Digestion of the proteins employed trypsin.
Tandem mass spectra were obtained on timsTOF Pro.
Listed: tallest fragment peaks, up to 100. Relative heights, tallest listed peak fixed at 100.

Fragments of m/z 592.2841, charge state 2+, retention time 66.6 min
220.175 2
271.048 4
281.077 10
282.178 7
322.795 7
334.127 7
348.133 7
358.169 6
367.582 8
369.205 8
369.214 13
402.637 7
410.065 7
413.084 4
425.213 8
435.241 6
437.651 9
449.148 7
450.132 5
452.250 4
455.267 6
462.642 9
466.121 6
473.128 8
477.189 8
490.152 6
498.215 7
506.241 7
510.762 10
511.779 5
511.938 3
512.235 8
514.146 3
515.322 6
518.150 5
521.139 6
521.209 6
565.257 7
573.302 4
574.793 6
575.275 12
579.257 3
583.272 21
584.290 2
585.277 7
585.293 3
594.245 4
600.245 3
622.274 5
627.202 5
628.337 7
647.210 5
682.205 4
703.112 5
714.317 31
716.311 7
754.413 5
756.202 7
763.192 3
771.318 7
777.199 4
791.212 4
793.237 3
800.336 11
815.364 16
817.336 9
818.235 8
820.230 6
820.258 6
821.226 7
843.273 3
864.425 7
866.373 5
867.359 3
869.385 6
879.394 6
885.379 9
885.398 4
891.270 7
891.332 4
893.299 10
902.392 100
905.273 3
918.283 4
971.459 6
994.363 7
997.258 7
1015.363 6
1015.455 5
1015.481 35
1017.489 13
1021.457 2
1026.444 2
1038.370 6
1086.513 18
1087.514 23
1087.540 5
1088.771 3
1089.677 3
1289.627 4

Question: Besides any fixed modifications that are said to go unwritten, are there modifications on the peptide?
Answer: None.

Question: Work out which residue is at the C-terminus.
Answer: R (arginine).

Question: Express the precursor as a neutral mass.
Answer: That works out to 1182.554 Da: (m/z − 1.00728) × 2.

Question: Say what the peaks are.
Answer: 425.213: y3, 512.235: y4, 583.272: y5, 714.317: y6, 815.364: y7, 902.392: y8, 1015.481: y9, 1086.513: y10, 282.178: b3, 369.214: b4, 885.379: y8-NH3, 452.250: b5-H2O, 1087.514: y10 M+1

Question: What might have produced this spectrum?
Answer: PAISTMASSYR, 99%

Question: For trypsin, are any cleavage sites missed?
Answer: The peptide contains none.

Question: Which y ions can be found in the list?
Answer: y3, y4, y5, y6, y7, y8, y9 and y10.

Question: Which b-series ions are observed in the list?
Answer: b3 and b4.